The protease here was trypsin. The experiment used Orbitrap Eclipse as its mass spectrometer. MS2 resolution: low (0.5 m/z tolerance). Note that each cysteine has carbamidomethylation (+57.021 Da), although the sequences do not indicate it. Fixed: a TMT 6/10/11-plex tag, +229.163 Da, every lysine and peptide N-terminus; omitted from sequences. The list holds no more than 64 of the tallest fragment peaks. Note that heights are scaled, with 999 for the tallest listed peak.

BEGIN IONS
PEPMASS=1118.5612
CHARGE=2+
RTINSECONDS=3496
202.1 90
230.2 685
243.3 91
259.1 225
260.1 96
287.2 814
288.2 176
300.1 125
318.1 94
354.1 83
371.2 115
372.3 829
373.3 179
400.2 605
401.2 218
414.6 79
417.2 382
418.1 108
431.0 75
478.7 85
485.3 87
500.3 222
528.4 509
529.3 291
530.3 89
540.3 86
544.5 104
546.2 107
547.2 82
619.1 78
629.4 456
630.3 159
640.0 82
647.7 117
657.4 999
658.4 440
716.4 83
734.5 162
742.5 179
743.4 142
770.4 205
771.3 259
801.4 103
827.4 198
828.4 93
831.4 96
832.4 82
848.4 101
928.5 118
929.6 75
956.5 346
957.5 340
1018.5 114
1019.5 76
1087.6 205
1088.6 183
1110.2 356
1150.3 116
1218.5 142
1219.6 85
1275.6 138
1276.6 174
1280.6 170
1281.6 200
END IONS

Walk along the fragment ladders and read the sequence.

For precursor m/z 1118.5612 and charge 2+: neutral mass 2235.108 Da.

Series: y; read from: C-terminus; start: water plus a proton (19.018):
y ion 417.2: +398.2 = residues left unassigned
y ion 546.2: +129.0 = E
y ion 734.5: +188.3 = a gap that fits G + M, or S + T (order open)
y ion 848.4: +113.9 = N
y ion 1018.5: +170.1 = a gap that fits A + V, or G + L/I (order open)
y ion 1280.6: +262.1 = a gap that fits D + F, or D + M(+15.99), or M + M, or V + Y (order open)
Remainder from the last y ion to MH+: 955.5 = residues left unassigned

b series | from N-terminus | start H+ (1.007):
b1 287.2: +286.2 = G with the terminal +229.16
b2 400.2: +113.0 = L/I
b3 528.4: +128.2 = Q
b4 657.4: +129.0 = E
b5 770.4: +113.0 = L/I
b6 827.4: +57.0 = G
b7 956.5: +129.1 = E
b8 1087.6: +131.1 = M
b9 1218.5: +130.9 = M
b10 1275.6: +57.1 = G

Given the precursor mass, the b ion at 1275.6 and the y ion at 848.4 break bonds that are 113.1 apart: L/I

These singly charged ions give only part of the sequence: GLQELGEMMGLN(188.3 Da)E(398.2 Da). Leu and Ile weigh the same, so both are written L.

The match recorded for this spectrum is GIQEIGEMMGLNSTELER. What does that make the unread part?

ST weighs 188.080, for the gap of 188.3.
LER weighs 398.228, for the gap of 398.2.
Calculated mass 2235.108 Da; observed 2235.108 Da.

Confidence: near certain
Fragment assignments:
b4 657.4
a2 372.3
b1 287.2
b2 400.2
b3 528.4
a4 629.4
b4 isotope 658.4
y3 417.2
b7 956.5
a1 259.1
a3 500.3
b2 isotope 401.2
b8 1087.6
b5 770.4
b6 827.4
a5 742.5
y11 1280.6
y6 734.5
b9 1218.5
b10 1275.6
a7 928.5
y9 1018.5
y3 isotope 418.1
y4 546.2
y7 848.4
y7-NH3 831.4
b6 isotope 828.4
b9 isotope 1219.6
y6-H2O 716.4
y9 isotope 1019.5